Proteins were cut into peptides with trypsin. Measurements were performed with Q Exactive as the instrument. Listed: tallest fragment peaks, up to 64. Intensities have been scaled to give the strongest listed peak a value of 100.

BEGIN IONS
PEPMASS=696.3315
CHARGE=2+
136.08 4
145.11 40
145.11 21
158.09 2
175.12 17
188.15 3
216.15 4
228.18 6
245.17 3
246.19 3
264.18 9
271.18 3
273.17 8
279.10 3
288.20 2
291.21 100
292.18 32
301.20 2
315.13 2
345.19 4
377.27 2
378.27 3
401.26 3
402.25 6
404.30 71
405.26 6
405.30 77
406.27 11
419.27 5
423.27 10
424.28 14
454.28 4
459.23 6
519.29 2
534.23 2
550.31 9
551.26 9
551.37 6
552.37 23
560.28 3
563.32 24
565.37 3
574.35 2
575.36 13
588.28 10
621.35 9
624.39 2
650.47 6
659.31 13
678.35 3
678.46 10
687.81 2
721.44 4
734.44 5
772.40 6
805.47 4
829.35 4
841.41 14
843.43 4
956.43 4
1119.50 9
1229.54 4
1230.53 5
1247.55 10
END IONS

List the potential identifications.
* (+144.10)-QYDYDSSTIR [high]

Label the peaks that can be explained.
[(175.12, "y1 +R"), (288.20, "y2 +I"), (563.32, "y5 +SST"), (678.35, "y6 +D"), (841.41, "y7 +Y"), (956.43, "y8 +D"), (1119.50, "y9 +Y"), (273.17, "b1 +(+144.10)-Q"), (551.26, "b3 +YD"), (829.35, "b5 +YD"), (158.09, "y1-NH3"), (271.18, "y2-NH3"), (534.23, "b3-NH3"), (245.17, "a1"), (136.08, "immonium Y"), (145.11, "whole tag")]

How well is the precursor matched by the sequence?
Calculation gives m/z 696.3316, hence an error of -0.2 ppm.

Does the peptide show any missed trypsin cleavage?
There are none.

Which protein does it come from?
Protein Niban 1 (Niban1, Q3UW53), residues 482 to 491.

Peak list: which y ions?
y1, y2, y5, y6, y7, y8 and y9.